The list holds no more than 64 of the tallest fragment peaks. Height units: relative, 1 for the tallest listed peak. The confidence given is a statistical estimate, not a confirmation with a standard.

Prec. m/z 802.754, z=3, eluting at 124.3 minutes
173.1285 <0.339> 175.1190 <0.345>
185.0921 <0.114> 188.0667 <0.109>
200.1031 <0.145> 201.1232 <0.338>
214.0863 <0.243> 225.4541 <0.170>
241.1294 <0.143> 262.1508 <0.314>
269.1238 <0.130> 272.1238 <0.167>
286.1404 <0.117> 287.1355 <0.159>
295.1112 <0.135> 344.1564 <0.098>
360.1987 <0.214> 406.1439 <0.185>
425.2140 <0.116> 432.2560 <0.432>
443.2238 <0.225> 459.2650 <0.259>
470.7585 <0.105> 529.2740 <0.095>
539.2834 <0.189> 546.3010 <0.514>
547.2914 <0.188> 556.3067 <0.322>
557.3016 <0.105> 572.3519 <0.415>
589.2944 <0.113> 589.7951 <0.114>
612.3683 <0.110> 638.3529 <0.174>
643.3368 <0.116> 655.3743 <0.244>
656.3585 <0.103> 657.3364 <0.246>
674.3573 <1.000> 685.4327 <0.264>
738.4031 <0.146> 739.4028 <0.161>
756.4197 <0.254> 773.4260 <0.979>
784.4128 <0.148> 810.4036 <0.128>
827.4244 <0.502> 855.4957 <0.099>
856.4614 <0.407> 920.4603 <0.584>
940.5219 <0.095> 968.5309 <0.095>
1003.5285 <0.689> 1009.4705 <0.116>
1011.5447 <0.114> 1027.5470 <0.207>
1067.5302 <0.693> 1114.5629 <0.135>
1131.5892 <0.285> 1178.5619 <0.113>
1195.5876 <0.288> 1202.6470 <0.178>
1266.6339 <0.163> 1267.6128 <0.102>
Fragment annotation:
y_1 175.12
y_2 262.15
y_4 432.26
y_5 546.30
y_6 674.36
y_7 773.43
y_8 920.46
y_9 1067.53
y_10 1195.59
y_11 1266.63
b_2 201.12
b_6 643.34
b_7 756.42
b_8 855.50
b_10 1027.55
y_5-NH3 529.27
y_6-NH3 657.34
y_8-CH4SO 856.46
y_9-CH4SO 1003.53
y_10-CH4SO 1131.59
y_10-NH3 1178.56
y_10-H2O^2 589.29
b_7-NH3 739.40
a_2 173.13
PS internal 185.09
AQ internal 200.10
PSS internal 272.12
TPS internal 286.14
FM(ox) internal 295.11
PSSK(carb) internal 443.22
PSSK(carb)I internal 556.31
PSSK(carb)IV internal 655.37
y_10-H2O^2 13C 589.80
Top hit: VTPSSK(carb)IVGDLAQFM(ox)VQNGLSR
Posterior probability: 90%
PTMs: carbamylation on K6 and oxidation on M15
Molecular formula: C103H172N30O34S
Backbone bonds with an ion: 15 of 21
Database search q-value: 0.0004
From protein: Pyruvate carboxylase, mitochondrial (PC, P11498)
Location: 907-928
Taxon: Homo sapiens
Neutral mass: 2405.240 Da

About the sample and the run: Organism(s): Homo sapiens. RNA antisense purification with mass spectrometry (RAP-MS) was used to identify RNA-binding proteins that interact with Tau pre-mRNA around exon 10 in UV-crosslinked SH-SY5Y neuroblastoma cells stably expressing a Tau minigene. Pull-downs with Tau minigene-targeting probes were compared with pull-downs using GAPDH mature mRNA probes as a negative control, two replicates each. Recorded for this sample: strain: SH-SY5Y; material: cells; genotype: stably expressing Tau minigene; treatment: Tau minigene pre-mRNA probe pull-down; extract: RNA antisense purification after UV crosslinking. Digestion: trypsin. Note that the data were acquired on Q Exactive HF with HCD fragmentation.